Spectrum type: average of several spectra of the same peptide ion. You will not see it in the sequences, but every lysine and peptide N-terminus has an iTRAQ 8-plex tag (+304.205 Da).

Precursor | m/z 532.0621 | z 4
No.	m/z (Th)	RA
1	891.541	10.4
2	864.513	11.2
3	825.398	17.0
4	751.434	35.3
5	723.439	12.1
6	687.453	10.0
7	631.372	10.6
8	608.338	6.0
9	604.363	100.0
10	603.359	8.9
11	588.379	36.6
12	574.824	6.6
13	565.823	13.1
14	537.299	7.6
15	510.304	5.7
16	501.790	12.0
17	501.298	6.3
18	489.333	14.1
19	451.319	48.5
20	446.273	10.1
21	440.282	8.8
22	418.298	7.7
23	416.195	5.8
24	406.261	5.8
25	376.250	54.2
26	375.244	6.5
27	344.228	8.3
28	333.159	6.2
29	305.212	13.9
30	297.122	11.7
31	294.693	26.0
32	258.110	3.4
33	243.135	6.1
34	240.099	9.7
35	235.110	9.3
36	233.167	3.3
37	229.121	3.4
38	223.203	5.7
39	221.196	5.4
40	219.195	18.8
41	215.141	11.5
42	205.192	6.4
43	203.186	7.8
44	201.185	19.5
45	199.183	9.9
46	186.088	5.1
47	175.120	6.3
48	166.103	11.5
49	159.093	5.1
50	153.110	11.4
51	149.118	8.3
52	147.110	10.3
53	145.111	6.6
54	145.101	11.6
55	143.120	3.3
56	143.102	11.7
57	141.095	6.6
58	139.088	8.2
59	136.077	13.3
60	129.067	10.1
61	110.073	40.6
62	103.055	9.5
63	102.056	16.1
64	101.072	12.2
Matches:
1. ALDFLLEQGFVHK - high, 99%
Modifications: only the fixed ones | Formula: C86[13C]14H157N23[15N]2O25 | Theoretical neutral mass: 2124.2193 Da | Explained intensity: 64% | Cleavages seen: 11 of 12 | From protein: Zinc uptake regulation protein (zur, P0AC51)
Explained peaks: 451.319 = y1, 588.379 = y2, 294.693 = y2++, 687.453 = y3, 344.228 = y3++, 891.541 = y5, 446.273 = y5++, 510.304 = y6++, 574.824 = y7++, 631.372 = y8++, 376.250 = b1, 489.333 = b2, 604.363 = b3, 751.434 = b4, 864.513 = b5, 501.790 = y6-NH3++, 565.823 = y7-H2O++, 723.439 = a4, 186.088 = int. QG, 215.141 = int. LE-CO, 229.121 = int. LD, 240.099 = int. EQ-H2O, 243.135 = int. LE, 258.110 = int. EQ, 333.159 = int. QGF, 101.072 = immonium Q, 102.056 = immonium E, 110.073 = immonium H, 305.212 = tag ion

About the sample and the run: Species: Escherichia coli. The method of fragmentation was HCD.